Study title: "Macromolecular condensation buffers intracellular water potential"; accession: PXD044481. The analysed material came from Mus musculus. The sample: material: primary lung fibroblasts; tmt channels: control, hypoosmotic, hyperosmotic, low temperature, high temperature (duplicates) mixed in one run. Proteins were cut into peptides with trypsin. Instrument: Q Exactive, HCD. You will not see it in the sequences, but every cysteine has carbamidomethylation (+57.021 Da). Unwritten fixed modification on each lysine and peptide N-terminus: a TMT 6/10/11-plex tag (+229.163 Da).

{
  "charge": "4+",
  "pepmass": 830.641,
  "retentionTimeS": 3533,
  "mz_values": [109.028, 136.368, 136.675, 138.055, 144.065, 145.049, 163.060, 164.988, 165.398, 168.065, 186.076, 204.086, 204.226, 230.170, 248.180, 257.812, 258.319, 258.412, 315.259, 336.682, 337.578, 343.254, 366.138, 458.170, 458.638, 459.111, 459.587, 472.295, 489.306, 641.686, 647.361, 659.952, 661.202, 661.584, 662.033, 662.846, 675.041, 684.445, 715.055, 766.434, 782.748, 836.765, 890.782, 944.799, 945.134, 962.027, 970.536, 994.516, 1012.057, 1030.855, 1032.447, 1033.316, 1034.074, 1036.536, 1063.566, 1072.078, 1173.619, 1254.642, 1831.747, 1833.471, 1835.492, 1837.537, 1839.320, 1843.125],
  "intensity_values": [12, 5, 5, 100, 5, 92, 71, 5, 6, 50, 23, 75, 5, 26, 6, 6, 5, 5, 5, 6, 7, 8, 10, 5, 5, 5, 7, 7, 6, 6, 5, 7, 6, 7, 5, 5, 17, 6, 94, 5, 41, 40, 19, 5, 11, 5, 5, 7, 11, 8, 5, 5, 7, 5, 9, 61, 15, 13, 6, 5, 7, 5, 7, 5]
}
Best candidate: IEVLHRPEN[Glycan:HexNAc2Hex6]CSK selected as M+1
ID confidence: high
PTMs: an N-glycan of composition HexNAc2Hex6 on N9
Theoretical neutral mass: 3317.5472 Da
Backbone bonds with an ion: 4 of 11
From protein: Peptidyl-prolyl cis-trans isomerase FKBP7 (Fkbp7, O54998)
Position in protein: 33-44
Observed mass: 3318.535 Da (M+1 peak)
Residues the ladder does not order: V3-L4, H5-R6, P7-K12
Peak labels: [(138.06, "HexNAc fragment"), (144.07, "HexNAc fragment"), (168.07, "HexNAc-2H2O"), (186.08, "HexNAc-H2O"), (204.09, "HexNAc"), (230.17, "tag ion"), (315.26, "a(1)"), (343.25, "b(1)"), (366.14, "HexHexNAc"), (472.30, "b(2)"), (489.31, "b(6)(2+)"), (647.36, "Y0(3+)"), (684.45, "b(4)"), (715.06, "Y1(3+)"), (782.75, "Y2(3+)"), (836.77, "Y3(3+)"), (890.78, "Y4(3+)"), (944.80, "Y5(3+)"), (945.13, "Y5(3+) 13C"), (970.54, "Y0(2+)"), (1072.08, "Y1(2+)"), (1173.62, "Y2(2+)"), (1254.64, "Y3(2+)")]